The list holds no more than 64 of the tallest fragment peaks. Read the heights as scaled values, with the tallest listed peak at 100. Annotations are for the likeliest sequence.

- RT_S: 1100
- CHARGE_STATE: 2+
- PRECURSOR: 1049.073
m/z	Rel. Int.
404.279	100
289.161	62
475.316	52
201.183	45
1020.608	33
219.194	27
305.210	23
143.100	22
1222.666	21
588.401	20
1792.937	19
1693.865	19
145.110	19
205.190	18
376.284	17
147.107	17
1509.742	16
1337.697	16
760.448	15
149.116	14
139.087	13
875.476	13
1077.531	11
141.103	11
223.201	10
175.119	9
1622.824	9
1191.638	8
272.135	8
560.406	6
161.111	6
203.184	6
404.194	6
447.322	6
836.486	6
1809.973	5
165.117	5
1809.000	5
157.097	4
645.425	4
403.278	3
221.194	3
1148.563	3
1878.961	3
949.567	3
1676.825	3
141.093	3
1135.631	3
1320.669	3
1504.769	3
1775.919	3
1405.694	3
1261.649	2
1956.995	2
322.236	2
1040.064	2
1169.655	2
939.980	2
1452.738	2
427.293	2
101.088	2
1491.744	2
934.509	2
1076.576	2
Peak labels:
175.119,y1 +R
289.161,y2 +N
404.194,y3 +D
836.486,y4 +K(itraq8)
949.567,y5 +I
1020.608,y6 +A
1135.631,y7 +D
1222.666,y8 +S
1337.697,y9 +D
1452.738,y10 +D
1509.742,y11 +G
1622.824,y12 +L
1693.865,y13 +A
404.279,b1 +(itraq8)-V
475.316,b2 +A
588.401,b3 +L
645.425,b4 +G
760.448,b5 +D
875.476,b6 +D
1077.531,b8 +SD
1148.563,b9 +A
1261.649,b10 +I
1809.000,b12 +K(itraq8)D
272.135,y2-NH3
1320.669,y9-NH3
1491.744,y11-H2O
1676.825,y13-NH3
376.284,a1
447.322,a2
560.406,a3
1040.064,precursor-H2O++
305.210,intact tag
ID: (itraq8)-VALGDDSDAIK(itraq8)DNR (secure, 99%)
Protein: Aspartate aminotransferase (A0A3Q1H9V7); Location: 84-97; Protein's organism: Acanthochromis polyacanthus; Stretches of unproven order: none

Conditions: In terms of species, the sample is from Acanthochromis polyacanthus. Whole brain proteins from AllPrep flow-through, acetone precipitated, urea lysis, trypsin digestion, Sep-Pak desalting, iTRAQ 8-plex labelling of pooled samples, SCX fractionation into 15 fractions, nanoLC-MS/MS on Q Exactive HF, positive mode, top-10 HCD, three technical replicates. Sample details: material: whole brain; time: juvenile, 5 weeks old; extract: protein, tryptic peptides, SCX fractionated; mixed channels: control and elevated CO2 (short-term, long-term, inter-generational) for sensitive and tolerant parental phenotypes. Enzymatic digestion was performed using trypsin. Instrument: Q Exactive HF.